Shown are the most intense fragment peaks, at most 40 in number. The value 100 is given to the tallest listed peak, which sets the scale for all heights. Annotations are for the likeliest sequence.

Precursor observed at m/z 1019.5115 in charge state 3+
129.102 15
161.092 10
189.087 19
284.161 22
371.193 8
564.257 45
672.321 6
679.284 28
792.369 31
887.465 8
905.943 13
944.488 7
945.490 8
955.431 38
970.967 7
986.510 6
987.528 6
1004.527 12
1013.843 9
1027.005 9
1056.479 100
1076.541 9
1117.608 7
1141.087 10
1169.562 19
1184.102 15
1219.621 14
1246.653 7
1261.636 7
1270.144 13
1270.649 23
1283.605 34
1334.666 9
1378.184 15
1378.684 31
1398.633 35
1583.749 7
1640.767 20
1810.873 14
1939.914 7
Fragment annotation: 564.257 y5, 679.284 y6 +D, 792.369 y7 +I, 955.431 y8 +Y, 1056.479 y9 +T, 1169.562 y10 +I, 1283.605 y11 +N, 1398.633 y12 +D, 1583.749 y14 +GK, 1640.767 y15 +G, 1810.873 y17 +GL, 905.943 y17++, 1939.914 y18 +E, 1027.005 y19++ +L, 1076.541 y20++ +V, 1184.102 y22++ +SK, 1219.621 y23++ +A, 1270.144 y24++ +T, 1334.666 y25++ +E, 1378.184 y26++ +S, 189.087 b2 +TS, 1004.527 b10, 1117.608 b11 +L, 1246.653 b12 +E, 887.465 b18++, 944.488 b19++ +N, 1261.636 y24-NH3++, 284.161 b3-H2O, 371.193 b4-H2O, 672.321 b7-H2O, 986.510 b10-H2O, 161.092 a2, 1013.843 precursor-NH3+++, 987.528 b10-H2O isotope, 1270.649 y24++ isotope, 1378.684 y26++ isotope
Proposed peptides:
#1 TSLSETASKVLEGLGGKDNITYIDAC(cam)ASR (confidence 99%)
Mods: carbamidomethylation on C26 | Chemical formula: C128H214N36O48S | Calculated monoisotopic mass: 3055.5132 Da | Precursor error: -0.2 ppm | Explained intensity: 95% | Observed mass: 3055.513 Da

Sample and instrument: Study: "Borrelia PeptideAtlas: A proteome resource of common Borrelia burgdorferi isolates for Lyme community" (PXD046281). Derived from Borreliella burgdorferi. Conditions of this sample: run type: fraction series; strain: B31-5A4; extract: total proteome, high pH reversed-phase fractionation; fraction: fraction 10.